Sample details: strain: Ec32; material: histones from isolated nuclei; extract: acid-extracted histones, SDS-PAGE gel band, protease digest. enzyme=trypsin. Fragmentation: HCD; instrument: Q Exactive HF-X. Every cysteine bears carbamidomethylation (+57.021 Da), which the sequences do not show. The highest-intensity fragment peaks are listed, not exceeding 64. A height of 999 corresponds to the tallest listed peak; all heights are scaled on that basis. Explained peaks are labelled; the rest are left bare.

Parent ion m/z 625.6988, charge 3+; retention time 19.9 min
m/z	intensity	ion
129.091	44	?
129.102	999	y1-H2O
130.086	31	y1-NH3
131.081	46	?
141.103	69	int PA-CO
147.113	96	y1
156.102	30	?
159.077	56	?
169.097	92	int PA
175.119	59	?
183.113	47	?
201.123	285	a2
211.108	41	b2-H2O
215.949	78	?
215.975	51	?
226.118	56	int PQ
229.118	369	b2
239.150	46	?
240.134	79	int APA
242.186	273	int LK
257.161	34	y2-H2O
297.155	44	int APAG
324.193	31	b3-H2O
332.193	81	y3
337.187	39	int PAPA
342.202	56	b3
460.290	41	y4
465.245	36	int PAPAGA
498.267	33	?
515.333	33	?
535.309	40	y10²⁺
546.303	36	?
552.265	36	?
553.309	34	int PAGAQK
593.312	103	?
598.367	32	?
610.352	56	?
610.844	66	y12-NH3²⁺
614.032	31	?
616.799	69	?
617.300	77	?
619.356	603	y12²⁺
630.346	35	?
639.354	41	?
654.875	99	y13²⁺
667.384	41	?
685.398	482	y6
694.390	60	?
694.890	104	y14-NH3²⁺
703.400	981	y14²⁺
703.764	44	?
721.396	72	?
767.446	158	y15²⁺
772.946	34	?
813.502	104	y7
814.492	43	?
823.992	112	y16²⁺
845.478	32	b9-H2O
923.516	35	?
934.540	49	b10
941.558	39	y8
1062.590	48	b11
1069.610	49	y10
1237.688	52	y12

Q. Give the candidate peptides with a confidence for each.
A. EVLKPAPAGAQKPQKGQK
Reliability: 99%
Close rivals: none close

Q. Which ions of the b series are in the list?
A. b2, b3, b10 and b11.

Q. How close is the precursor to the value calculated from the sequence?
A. Theoretical m/z = 625.6985, thus error = +0.4 ppm.